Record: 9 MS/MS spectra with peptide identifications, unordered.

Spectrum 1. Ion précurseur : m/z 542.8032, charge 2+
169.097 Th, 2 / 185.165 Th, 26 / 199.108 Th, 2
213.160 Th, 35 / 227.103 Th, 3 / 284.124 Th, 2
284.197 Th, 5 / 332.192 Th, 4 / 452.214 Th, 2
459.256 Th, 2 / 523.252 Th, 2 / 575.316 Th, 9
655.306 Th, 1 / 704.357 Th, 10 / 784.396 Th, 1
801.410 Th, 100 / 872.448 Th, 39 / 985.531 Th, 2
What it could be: {"VLETPQEIR": "90%"}
Elemental formula: C47H81N13O16 | Mass error: -0.5 ppm | Precursor neutral mass: 1083.592 Da
Matched peaks:
185.17,a2
199.11,int(TP)
213.16,b2
872.45,y7
985.53,y8

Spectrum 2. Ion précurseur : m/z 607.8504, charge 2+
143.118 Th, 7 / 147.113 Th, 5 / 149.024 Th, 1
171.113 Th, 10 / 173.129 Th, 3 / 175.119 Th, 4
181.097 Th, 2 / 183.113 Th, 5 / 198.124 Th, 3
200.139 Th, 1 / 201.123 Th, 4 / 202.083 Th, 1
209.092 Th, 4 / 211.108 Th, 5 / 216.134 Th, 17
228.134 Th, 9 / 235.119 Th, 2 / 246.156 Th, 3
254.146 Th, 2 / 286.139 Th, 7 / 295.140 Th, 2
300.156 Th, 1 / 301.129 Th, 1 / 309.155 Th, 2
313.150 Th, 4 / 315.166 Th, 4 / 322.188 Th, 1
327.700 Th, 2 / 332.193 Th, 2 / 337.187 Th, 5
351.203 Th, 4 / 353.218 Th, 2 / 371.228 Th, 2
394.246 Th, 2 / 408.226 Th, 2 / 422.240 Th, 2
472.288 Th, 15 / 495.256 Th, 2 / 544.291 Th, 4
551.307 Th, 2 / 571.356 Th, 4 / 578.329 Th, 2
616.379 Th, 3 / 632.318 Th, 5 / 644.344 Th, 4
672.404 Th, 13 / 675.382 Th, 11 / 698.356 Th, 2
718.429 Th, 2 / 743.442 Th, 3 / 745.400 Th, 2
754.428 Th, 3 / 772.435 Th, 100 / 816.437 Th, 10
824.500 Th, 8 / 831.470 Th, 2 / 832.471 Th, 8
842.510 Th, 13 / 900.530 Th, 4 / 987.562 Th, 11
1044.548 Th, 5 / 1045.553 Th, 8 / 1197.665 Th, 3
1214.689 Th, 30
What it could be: {"LNSKPPNIGFK": "99%"}
Elemental formula: C56H91N15O15 | Mass error: +3.6 ppm | Precursor neutral mass: 1213.686 Da
Matched peaks:
147.11,y1
200.14,a2
211.11,b2-NH3
228.13,b2
309.16,int(PPN)
315.17,b3
351.20,y3
422.24,int(PPNI)
551.31,y10^2+
578.33,y5
675.38,y6
772.44,y7
900.53,y8
987.56,y9
1214.69,precursor

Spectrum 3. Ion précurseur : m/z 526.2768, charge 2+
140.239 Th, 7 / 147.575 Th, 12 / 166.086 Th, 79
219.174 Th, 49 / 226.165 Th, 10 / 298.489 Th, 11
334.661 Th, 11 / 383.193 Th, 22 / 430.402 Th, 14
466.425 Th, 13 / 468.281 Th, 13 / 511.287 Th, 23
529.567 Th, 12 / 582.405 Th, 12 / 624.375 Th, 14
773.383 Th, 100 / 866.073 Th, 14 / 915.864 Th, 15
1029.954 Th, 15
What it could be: {"NRRQSMLF": "90%"}
Elemental formula: C44H74N16O12S | Mass error: -0.2 ppm | Precursor neutral mass: 1050.539 Da
Matched peaks:
166.09,y1
773.38,b6

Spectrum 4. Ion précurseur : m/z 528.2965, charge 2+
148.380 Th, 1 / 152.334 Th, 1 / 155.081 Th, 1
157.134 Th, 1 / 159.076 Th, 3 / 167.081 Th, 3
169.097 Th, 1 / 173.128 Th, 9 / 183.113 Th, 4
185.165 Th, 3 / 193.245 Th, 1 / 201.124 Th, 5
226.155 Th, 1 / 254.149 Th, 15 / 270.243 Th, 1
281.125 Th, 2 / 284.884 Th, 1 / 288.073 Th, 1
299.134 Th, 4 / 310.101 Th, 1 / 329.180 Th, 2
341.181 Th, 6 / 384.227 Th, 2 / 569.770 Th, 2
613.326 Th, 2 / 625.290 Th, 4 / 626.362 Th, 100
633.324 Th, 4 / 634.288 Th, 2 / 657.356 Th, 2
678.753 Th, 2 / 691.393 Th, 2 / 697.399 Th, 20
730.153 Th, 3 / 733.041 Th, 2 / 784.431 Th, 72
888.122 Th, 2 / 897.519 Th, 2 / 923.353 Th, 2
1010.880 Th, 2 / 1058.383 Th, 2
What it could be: {"ASLSAPTVGPR": "90%"}
Elemental formula: C45H78N14O15 | Mass error: +1.3 ppm | Precursor neutral mass: 1054.578 Da
Matched peaks:
155.08,int(GP)
159.08,b2
169.10,int(AP)
173.13,int(SL-CO)
183.11,int(SL-H2O)
201.12,int(SL)
254.15,b3-H2O
341.18,b4-H2O
626.36,y6
697.40,y7
897.52,y9

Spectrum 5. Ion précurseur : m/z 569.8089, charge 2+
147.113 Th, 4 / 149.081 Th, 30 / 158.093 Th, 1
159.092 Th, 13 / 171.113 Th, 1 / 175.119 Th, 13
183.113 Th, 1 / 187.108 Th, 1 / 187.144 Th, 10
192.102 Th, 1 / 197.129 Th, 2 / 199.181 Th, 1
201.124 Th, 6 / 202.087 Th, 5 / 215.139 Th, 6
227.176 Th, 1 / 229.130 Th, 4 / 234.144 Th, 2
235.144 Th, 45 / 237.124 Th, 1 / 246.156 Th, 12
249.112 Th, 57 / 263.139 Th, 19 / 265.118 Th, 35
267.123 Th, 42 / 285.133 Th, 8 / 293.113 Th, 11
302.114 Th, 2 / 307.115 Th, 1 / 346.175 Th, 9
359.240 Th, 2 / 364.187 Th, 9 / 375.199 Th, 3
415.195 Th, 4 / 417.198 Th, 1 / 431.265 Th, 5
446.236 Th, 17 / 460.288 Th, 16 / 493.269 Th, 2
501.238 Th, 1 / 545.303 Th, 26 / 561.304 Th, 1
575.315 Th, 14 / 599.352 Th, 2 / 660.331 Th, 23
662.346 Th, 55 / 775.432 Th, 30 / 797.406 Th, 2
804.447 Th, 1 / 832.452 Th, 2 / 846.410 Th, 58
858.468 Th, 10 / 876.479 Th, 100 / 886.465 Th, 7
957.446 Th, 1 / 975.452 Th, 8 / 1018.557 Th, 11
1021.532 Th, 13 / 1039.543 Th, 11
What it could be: {"VYTLSDTIAR": "99%"}
Elemental formula: C50H83N13O17 | Mass error: +0.2 ppm | Precursor neutral mass: 1137.603 Da
Matched peaks:
158.09,y1-NH3
175.12,y1
183.11,int(LS-H2O)
187.14,int(TL-CO)
197.13,int(TL-H2O)
201.12,int(LS)
215.14,int(TL)
229.13,y2-NH3
235.14,a2
237.12,int(YT-CO)
246.16,y2
263.14,b2
265.12,int(YT)
346.18,b3-H2O
359.24,y3
364.19,b3
417.20,int(TLSD)
460.29,y4
575.32,y5
662.35,y6
775.43,y7
858.47,y8-H2O
876.48,y8
1021.53,y9-H2O
1039.54,y9

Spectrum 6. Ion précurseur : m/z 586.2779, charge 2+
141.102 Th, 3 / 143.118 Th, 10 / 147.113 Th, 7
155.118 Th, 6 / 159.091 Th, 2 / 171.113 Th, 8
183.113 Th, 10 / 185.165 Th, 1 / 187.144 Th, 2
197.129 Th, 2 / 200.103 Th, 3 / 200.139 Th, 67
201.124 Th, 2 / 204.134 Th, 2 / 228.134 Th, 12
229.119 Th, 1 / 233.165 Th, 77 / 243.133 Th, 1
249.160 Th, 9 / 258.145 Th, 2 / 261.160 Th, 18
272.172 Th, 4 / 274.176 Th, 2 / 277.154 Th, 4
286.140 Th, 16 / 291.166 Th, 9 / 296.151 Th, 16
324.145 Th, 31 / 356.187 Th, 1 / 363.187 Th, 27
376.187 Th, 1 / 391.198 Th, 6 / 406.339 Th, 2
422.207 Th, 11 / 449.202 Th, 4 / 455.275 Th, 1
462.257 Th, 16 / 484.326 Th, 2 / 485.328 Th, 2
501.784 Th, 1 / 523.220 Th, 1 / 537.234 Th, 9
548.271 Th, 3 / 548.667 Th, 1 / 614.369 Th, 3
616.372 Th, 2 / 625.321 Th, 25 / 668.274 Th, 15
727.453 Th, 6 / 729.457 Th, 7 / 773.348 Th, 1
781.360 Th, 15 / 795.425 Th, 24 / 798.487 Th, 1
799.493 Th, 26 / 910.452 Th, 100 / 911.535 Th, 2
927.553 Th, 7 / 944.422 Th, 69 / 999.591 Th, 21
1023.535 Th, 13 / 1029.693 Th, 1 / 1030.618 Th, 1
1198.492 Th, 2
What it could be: {"NIYLMDMSGK": "99%"}
Elemental formula: C50H82N12O16S2 | Mass error: -0.1 ppm | Precursor neutral mass: 1170.541 Da
Matched peaks:
147.11,y1
200.14,a2
204.13,y2
228.13,b2
291.17,y3
391.20,b3
422.21,y4
523.22,int(YLMD)
537.23,y5
668.27,y6
781.36,y7
944.42,y8

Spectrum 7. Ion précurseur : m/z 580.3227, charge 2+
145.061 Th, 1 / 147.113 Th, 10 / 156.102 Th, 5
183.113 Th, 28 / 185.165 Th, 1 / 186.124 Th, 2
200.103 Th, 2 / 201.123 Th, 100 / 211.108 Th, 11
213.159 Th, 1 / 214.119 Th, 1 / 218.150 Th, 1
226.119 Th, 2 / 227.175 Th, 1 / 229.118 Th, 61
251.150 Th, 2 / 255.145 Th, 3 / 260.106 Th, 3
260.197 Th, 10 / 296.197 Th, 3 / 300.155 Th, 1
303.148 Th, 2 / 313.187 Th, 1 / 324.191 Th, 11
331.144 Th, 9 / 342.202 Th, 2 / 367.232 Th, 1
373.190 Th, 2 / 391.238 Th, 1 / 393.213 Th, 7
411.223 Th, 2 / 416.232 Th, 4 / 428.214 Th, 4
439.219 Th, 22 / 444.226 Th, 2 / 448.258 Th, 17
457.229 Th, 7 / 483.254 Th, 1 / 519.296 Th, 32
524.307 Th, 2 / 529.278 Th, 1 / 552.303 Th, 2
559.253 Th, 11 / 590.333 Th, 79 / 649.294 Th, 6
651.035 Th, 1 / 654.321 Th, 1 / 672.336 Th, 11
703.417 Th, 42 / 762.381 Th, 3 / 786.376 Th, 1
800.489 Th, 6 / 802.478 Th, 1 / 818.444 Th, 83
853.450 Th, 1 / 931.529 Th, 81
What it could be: {"EVLDIAAGMIK": "99%"}
Elemental formula: C51H90N12O16S | Mass error: -0.9 ppm | Precursor neutral mass: 1158.631 Da
Matched peaks:
147.11,y1
185.17,int(VL-CO)
200.10,int(AAG)
201.12,a2
211.11,b2-H2O
213.16,int(VL)
229.12,b2
260.11,int(AGM)
260.20,y2
300.16,int(DIA)
313.19,int(IAAG)
324.19,b3-H2O
331.14,int(AAGM)
342.20,b3
373.19,int(AGMI)
391.24,y3
439.22,b4-H2O
448.26,y4
457.23,b4
519.30,y5
552.30,b5-H2O
590.33,y6
703.42,y7
818.44,y8
931.53,y9

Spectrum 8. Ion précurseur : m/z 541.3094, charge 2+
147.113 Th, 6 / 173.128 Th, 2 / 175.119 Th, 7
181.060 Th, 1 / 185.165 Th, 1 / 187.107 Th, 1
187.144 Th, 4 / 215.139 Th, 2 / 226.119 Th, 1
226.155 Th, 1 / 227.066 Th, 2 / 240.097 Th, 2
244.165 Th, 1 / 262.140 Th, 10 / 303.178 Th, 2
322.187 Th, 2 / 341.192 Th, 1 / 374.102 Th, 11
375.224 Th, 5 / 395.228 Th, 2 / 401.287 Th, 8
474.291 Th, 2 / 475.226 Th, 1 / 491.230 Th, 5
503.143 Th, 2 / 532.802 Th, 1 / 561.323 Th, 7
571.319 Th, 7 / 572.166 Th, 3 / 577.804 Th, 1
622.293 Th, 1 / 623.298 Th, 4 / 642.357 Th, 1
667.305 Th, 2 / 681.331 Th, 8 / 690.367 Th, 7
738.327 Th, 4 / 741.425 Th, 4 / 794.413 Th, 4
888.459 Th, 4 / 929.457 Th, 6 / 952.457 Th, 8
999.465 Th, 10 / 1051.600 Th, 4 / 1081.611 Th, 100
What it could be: {"SPRPQDLIR": "90%"}
Elemental formula: C46H80N16O14 | Mass error: +0.2 ppm | Precursor neutral mass: 1080.604 Da
Matched peaks:
175.12,y1
341.19,b3
401.29,y3
681.33,b6
741.43,y6
794.41,b7
1081.61,precursor

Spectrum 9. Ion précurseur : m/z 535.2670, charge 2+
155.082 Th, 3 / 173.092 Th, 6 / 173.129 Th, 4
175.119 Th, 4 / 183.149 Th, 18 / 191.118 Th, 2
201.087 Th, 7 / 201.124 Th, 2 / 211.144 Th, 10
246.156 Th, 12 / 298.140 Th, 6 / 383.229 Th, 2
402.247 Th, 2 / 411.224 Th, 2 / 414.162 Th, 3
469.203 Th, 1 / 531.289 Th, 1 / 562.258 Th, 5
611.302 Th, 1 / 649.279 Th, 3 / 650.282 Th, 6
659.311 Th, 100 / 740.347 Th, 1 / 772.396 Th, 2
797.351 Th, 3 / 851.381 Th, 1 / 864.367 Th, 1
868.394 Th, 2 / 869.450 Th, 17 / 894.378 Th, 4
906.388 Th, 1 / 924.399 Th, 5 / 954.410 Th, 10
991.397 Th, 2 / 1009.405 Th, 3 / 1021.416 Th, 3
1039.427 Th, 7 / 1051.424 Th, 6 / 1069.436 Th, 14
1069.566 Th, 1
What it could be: {"AEPLPGGSDAR": "99%"}
Elemental formula: C44H72N14O17 | Mass error: -0.5 ppm | Precursor neutral mass: 1068.519 Da
Matched peaks:
155.08,int(PG)
173.09,a2
175.12,y1
183.15,int(PL-CO)
201.09,b2
211.14,int(PL)
246.16,y2
298.14,b3
383.23,a4
411.22,b4
414.16,int(PGGSD)
562.26,y6
659.31,y7
772.40,y8
869.45,y9

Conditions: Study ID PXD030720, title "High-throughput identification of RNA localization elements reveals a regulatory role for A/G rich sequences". The sample is from Mus musculus. Cleaved with trypsin. Instrument: Q Exactive HF. Note that fragments of known charge are reported as if singly charged.